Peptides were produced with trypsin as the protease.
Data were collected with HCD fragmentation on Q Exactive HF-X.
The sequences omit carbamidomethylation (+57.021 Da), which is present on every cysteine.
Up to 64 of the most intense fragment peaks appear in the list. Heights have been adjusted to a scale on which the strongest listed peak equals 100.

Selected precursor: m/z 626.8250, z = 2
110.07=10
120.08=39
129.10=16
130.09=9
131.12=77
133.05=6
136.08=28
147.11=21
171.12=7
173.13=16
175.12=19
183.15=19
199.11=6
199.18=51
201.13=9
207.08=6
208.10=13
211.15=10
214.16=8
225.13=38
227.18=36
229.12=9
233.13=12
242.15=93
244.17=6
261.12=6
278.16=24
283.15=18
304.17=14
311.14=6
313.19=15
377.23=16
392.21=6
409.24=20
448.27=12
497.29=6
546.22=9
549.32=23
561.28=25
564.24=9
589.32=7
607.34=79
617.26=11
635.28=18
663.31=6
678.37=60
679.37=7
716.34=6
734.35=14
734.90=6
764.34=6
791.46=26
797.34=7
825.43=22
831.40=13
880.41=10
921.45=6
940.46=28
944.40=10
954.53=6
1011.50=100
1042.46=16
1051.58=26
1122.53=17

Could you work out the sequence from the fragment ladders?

Precursor: m/z 626.8250; charge: 2+; neutral mass: 1251.635 Da.

We read the y series from the C-terminus, starting from water plus a proton (19.018):
y1 147.11: +128.09 = K
y2 278.16: +131.05 = M
y3 377.23: +99.07 = V
y4 448.27: +71.04 = A
y5 549.32: +101.05 = T
y7 825.43: +276.11 = a gap that may be E + F (this step gives no order)
y8 940.46: +115.03 = D
y9 1011.50: +71.04 = A
Final y -> MH+: 241.14 = a gap that may be L/I + Q (this step gives no order)

b ladder, read from the N-terminal end, beginning with a proton (1.007):
b2 242.15: +241.14 = a gap that may be L/I + Q (this step gives no order)
b3 313.19: +71.04 = A

Putting the steps together: [gap 241.14]AD[gap 276.11]TAVMK. This is not a full sequence.

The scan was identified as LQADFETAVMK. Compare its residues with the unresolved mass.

241.14 Da is LQ, whose residues add up to 241.143.
276.11 Da is FE, whose residues add up to 276.111.
Peptide mass: 1251.617 Da (calculated).

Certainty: 99%
What each peak is: y9 1011.50, b2 242.15, imm(F) 120.08, b2-NH3 225.13, y8 940.46, y10-H2O 2+ 561.28, y2 278.16, y5 549.32, y7 825.43, y1 147.11, y10-NH3 1122.53, y1-H2O 129.10, y3 377.23, b3 313.19, y4 448.27, y1-NH3 130.09, a2 214.16